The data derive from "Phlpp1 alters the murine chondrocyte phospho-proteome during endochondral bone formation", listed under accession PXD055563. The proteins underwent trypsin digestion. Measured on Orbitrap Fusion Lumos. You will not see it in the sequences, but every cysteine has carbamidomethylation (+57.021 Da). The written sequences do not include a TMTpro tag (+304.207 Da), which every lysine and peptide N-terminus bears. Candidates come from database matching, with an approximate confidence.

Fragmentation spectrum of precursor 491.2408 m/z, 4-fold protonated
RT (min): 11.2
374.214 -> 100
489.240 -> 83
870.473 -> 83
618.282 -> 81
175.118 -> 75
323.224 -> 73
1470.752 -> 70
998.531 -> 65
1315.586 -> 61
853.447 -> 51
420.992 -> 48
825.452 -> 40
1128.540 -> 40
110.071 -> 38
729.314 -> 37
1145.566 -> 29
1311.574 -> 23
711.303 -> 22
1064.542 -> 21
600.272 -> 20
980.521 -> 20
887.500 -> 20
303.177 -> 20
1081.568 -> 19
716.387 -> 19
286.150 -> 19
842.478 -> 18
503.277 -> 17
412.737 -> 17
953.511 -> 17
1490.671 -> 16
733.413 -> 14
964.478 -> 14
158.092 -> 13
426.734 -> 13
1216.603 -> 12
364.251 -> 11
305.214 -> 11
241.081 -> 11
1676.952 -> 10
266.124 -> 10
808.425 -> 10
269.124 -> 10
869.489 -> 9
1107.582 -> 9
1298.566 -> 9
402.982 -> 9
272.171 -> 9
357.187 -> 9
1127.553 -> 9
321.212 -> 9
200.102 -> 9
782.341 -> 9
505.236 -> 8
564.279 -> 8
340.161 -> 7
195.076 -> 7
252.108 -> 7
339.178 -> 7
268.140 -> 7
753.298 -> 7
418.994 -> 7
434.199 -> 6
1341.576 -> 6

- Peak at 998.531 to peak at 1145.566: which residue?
  The residue matching the gap of 147.035 is methionine (M) with oxidation, residue mass 147.035.

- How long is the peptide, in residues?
  14 residues in total.

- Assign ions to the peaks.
  - y1 +R, 175.12
- y2 +Q, 303.18
- y3 +A, 374.21
- y4 +D, 489.24
- y5 +E, 618.28
- b4, 733.41
- b5 +H, 870.47
- b6 +Q, 998.53
- b7 +M[Oxidation], 1145.57
- b8 +A, 1216.60
- y1-NH3, 158.09
- y2-NH3, 286.15
- y3-NH3, 357.19
- y5-H2O, 600.27
- y6-NH3, 729.31
- b2-NH3, 503.28
- b4-NH3, 716.39
- b5-NH3, 853.45
- b5-H2O 2+, 426.73
- b6-H2O, 980.52
- b7-CH4SO, 1081.57
- b7-H2O, 1127.55
- b7-NH3, 1128.54
- b7-H2O 2+, 564.28
- a5, 842.48
- internal AQ, 200.10
- internal NH, 252.11
- internal HQ, 266.12
- imm(H), 110.07
- whole tag, 305.21

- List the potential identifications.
  QSVNHQM[Oxidation]AQEDAQR, 99%

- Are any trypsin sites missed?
  Count: 0.

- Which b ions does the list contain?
  b4, b5, b6, b7 and b8.

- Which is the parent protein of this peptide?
  Annexin A7 (Anxa7, Q07076), residues 310 to 323.